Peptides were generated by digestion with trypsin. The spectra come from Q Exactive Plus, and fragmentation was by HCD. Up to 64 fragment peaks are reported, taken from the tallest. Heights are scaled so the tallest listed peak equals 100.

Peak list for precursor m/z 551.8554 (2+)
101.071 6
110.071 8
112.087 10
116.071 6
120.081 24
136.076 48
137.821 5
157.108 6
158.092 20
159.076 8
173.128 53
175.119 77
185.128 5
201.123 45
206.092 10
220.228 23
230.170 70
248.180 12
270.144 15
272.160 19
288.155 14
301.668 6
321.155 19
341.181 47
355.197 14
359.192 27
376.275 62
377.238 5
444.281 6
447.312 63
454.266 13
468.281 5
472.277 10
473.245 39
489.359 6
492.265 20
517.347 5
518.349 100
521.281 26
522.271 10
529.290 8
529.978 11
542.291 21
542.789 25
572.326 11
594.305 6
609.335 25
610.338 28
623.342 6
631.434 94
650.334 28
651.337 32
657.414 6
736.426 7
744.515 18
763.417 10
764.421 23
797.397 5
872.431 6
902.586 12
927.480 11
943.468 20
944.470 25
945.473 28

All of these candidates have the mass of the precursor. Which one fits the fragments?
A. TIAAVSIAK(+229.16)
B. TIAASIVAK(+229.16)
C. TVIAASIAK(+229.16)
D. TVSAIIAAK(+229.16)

D
b and y ions matched to peaks: 2 for A, 2 for B, 4 for C and 10 for D.

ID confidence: very high, 99%
Peak identities: y1+ (376.275) | y2+ (447.312) | y3+ (518.349) | y4+ (631.434) | y5+ (744.515) | y7+ (902.586) | b2+ (201.123) | b3+ (288.155) | b4+ (359.192) | b5+ (472.277) | b3-H2O+ (270.144) | b4-H2O+ (341.181) | b5-H2O+ (454.266) | a2+ (173.128) | a5+ (444.281) | internal SA (159.076) | internal AI (185.128) | internal SAI (272.160) | tag ion (230.170)